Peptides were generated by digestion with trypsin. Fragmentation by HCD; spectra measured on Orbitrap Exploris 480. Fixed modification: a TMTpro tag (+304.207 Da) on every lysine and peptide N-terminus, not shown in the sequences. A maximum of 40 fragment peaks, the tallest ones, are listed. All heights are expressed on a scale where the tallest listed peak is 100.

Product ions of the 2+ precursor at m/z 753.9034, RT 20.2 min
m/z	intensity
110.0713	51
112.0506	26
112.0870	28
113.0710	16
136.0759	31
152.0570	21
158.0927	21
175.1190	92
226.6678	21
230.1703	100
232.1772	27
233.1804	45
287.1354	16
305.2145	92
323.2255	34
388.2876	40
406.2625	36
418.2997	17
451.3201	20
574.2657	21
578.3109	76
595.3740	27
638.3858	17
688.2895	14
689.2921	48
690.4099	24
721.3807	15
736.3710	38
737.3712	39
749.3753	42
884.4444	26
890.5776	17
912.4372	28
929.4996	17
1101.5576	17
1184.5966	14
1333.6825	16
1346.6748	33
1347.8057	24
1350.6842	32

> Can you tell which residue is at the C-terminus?
It is glycine (G).

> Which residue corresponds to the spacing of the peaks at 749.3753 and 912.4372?
Gap of 163.0619 observed, consistent with residue mass 163.0633 for tyrosine (Y).

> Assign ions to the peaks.
| m/z | ion |
|---|---|
| 595.37 | y3 |
| 929.50 | y6 |
| 1101.56 | y8 |
| 406.26 | b1 |
| 578.31 | b3 |
| 749.38 | b5 |
| 912.44 | b6 |
| 721.38 | a5 |
| 884.44 | a6 |
| 136.08 | imm. Y |
| 305.21 | whole tag |

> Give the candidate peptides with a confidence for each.
TGDGNYKSG [almost certain, 99%]

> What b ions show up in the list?
b1, b3, b5 and b6.

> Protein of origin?
Stearoyl-CoA desaturase (SCD, O00767), residues 351 to 359.

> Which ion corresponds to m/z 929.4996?
What appears at m/z 929.4996 is y6, namely the last 6 residues (GNYKSG), charge 1+.